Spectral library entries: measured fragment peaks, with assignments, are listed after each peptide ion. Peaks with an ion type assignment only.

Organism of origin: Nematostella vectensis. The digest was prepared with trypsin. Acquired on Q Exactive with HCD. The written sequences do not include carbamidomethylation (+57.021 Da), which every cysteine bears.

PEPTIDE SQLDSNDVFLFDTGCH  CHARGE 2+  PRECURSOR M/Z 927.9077
    156.078 20 = y1
    216.099 100 = b2
    329.183 13 = b3
    373.130 16 = y3
    376.188 45 = int(LFD)
    474.179 30 = y4
    589.206 30 = y5
    736.274 40 = y6
    849.359 30 = y7
    996.426 48 = y8
    1095.499 13 = y9
    1411.598 15 = y12
    1526.628 19 = y13
    1639.711 12 = y14
Assignment confidence: 99%

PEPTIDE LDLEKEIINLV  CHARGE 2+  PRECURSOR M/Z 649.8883
    102.056 26 = imm(E)
    118.087 36 = y1
    201.124 86 = a2
    229.119 100 = b2
    231.171 88 = y2
    471.245 13 = b4
    534.800 24 = b9(2+)
    710.371 29 = b6-H2O
    728.389 66 = b6
    823.450 25 = b7-H2O
    841.467 98 = b7
    954.552 76 = b8
    1051.561 30 = b9-NH3
    1068.596 62 = b9
Assignment confidence: 99%

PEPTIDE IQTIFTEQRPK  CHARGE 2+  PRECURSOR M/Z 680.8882
    101.072 18 = imm(Q)
    120.081 12 = imm(F)
    129.103 21 = y1-H2O
    187.145 64 = int(TI-CO)
    197.129 13 = int(TI-H2O)
    214.155 10 = a2
    215.140 64 = int(TI)
    225.124 27 = b2-NH3
    230.114 8 = int(QT)
    242.151 100 = b2
    244.166 12 = y2
    325.188 36 = b3-H2O
    343.199 46 = b3
    453.246 9 = y7(2+)
    528.327 17 = y4
    560.314 17 = y9(2+)
    615.342 11 = y10-H2O(2+)
    615.831 21 = y10-NH3(2+)
    624.340 10 = y10(2+)
    657.368 14 = y5
    758.418 46 = y6
    905.482 97 = y7
    1018.571 35 = y8
    1119.620 100 = y9
Assignment confidence: 99%

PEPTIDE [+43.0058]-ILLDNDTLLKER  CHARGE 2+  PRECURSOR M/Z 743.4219
    129.103 100 = a1
    157.098 89 = b1
    175.120 31 = y1
    199.181 29 = int(LL-CO)
    201.124 25 = int(LD-CO)
    215.140 16 = int(TL)
    227.176 25 = int(LL)
    229.119 20 = int(LD)
    270.182 79 = b2
    304.162 20 = y2
    342.204 15 = int(LLD)
    432.257 17 = y3
    494.778 17 = y8(2+)
    552.289 12 = y9(2+)
    608.829 27 = y10(2+)
    665.376 33 = y11(2+)
    734.906 19 = prec-NH3(2+)
    759.478 23 = y6
    988.542 29 = y8
    1086.560 15 = y9-NH3
    1103.575 71 = y9
    1199.622 13 = y10-NH3
    1216.656 43 = y10
    1329.726 15 = y11
Assignment confidence: 85%